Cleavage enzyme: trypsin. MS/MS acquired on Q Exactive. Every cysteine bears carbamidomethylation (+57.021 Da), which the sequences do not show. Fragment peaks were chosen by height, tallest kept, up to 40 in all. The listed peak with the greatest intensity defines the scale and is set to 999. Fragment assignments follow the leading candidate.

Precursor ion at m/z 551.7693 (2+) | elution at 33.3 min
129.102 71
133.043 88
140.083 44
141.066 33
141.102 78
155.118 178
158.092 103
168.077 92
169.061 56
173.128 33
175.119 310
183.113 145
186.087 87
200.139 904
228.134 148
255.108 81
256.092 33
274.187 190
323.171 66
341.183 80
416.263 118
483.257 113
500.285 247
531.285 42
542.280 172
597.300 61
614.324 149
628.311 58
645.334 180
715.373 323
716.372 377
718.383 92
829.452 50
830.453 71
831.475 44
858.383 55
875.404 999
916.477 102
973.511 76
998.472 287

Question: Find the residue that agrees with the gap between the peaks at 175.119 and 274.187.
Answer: The two peaks differ by 99.068; this matches valine (V), residue mass 99.068.

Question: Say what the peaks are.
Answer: 175.119 is y1; 274.187 is y2; 500.285 is y4; 614.324 is y5; 715.373 is y6; 875.404 is y7; 228.134 is b2; 158.092 is y1-17; 483.257 is y4-17; 597.300 is y5-17; 858.383 is y7-17; 200.139 is a2; 133.043 is imm C(cam)

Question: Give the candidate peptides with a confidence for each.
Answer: NICTNPEVR [high, 99%]
Looks chimeric with: QGSLANDQLR, charge 2, m/z 551.29; its peaks: 186.087 is b2; 416.263 is y3; 531.285 is y4; 645.334 is y5; 716.372 is y6; 829.452 is y7; 973.511 is y9